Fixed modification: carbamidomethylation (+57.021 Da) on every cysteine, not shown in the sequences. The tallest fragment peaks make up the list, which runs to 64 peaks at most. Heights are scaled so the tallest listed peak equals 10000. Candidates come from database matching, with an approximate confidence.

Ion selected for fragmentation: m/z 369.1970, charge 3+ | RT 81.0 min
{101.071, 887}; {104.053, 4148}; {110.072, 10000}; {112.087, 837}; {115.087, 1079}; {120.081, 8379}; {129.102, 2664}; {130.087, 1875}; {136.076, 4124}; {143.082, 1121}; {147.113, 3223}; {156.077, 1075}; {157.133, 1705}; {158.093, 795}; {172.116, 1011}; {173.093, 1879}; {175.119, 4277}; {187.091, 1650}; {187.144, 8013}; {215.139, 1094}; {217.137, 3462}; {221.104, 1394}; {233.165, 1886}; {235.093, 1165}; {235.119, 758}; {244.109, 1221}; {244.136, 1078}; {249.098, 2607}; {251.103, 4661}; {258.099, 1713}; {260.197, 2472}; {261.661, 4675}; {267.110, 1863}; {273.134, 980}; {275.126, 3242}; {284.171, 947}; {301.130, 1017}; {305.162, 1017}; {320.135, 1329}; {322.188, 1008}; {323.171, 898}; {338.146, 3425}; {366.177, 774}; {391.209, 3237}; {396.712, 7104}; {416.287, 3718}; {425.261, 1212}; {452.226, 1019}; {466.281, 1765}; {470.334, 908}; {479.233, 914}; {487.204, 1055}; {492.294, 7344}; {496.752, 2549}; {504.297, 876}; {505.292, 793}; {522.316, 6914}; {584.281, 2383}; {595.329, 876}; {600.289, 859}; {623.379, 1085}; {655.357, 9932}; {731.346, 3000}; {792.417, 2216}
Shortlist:
  LAEHYGIFR	very high
Chemical formula: C52H76N14O13
Monoisotopic mass: 1104.5716 Da
Intensity explained: 41%
Backbone bonds with an ion: 6 of 8
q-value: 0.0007
Residues the ladder does not order: A2-E3, G6-I7
Fragment assignments: 110.072 is imm(H), 655.357 is y5, 120.081 is imm(F), 492.294 is y4, 396.712 is y6++, 175.119 is y1, 136.076 is imm(Y), 338.146 is internal AEH, 496.752 is y8++, 792.417 is y6, 157.133 is a2, 320.135 is internal AEH-H2O, 452.226 is y7-H2O++, 305.162 is y2-NH3, 322.188 is y2, 112.087 is imm(R-NH3), 158.093 is y1-NH3

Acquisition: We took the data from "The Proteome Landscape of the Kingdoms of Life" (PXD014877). Sample details: organism: Gallus gallus; fraction: high-pH fraction 7. Proteins were cut into peptides with trypsin. MS instrument: Q Exactive | fragmentation: HCD.